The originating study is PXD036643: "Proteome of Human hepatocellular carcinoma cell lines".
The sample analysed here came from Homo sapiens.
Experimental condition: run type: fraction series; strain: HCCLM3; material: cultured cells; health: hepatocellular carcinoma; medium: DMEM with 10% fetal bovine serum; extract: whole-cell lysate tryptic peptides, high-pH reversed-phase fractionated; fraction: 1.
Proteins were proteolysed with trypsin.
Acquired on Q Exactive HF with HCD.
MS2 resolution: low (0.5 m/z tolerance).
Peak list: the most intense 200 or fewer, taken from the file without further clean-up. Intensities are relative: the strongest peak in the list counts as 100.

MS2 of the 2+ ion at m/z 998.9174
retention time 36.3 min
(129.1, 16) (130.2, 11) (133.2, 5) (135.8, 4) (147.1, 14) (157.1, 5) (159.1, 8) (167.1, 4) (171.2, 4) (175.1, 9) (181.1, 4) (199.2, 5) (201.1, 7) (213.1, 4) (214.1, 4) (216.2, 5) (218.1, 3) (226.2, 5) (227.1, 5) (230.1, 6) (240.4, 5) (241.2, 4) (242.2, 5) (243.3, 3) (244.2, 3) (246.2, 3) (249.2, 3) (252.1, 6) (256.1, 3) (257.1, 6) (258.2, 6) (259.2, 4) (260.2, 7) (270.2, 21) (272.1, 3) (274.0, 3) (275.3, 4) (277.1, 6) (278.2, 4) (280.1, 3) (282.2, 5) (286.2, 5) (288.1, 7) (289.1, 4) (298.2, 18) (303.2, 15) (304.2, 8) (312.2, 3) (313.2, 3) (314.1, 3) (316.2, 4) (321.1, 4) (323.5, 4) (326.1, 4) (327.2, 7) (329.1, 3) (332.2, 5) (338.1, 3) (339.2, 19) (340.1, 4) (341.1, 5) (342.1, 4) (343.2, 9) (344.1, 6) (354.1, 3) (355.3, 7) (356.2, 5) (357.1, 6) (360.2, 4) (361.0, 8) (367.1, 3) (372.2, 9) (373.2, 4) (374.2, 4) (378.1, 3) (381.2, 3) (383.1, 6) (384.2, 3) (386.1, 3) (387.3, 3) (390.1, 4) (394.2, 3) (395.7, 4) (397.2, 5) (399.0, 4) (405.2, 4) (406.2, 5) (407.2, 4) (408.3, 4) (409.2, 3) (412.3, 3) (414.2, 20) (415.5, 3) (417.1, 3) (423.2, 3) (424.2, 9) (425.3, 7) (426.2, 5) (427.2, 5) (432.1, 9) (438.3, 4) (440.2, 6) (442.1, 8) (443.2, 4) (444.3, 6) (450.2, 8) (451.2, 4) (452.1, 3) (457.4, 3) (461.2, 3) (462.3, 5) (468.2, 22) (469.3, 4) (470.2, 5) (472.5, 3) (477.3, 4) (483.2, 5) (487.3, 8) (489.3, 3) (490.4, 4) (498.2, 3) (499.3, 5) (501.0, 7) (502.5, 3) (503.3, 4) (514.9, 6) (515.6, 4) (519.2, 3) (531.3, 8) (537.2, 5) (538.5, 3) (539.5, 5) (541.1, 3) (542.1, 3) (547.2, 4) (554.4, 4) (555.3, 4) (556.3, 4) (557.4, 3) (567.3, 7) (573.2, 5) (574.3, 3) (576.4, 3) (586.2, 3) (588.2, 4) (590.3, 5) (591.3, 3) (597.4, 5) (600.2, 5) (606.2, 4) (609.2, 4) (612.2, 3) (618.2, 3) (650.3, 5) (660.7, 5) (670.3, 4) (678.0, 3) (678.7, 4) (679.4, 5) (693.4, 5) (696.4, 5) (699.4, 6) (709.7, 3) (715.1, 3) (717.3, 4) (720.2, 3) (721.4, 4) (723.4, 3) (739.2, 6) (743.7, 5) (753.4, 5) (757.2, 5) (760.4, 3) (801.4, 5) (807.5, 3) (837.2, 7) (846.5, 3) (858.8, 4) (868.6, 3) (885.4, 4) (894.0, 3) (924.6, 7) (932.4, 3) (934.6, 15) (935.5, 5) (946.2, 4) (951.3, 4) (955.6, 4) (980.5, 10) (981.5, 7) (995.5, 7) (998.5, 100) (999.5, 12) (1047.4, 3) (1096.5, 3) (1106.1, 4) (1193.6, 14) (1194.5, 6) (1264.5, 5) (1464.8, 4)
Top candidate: EWGC[+57.0215]AEAPTASGSSEAMQK
Certainty: 99%
Elemental formula: C81H125N23O32S2
Intensity explained: 14%
Backbone bonds with an ion: 15 of 18
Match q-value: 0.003
Organism: Homo sapiens
Order taken from the database: G3-C4, A5-E6, G12-S13
Annotated peaks:
147.1: y1
275.3: y2
406.2: y3
477.3: y4
606.2: y5
693.4: y6
837.2: y8
924.6: y9
995.5: y10
1096.5: y11
1193.6: y12
1264.5: y13
1464.8: y15
934.6: y18++
316.2: b2
129.1: y1-H2O
298.2: b2-H2O
355.3: b3-H2O
586.2: b5-H2O
288.1: a2
159.1: Imm-W
1194.5: y12 M+1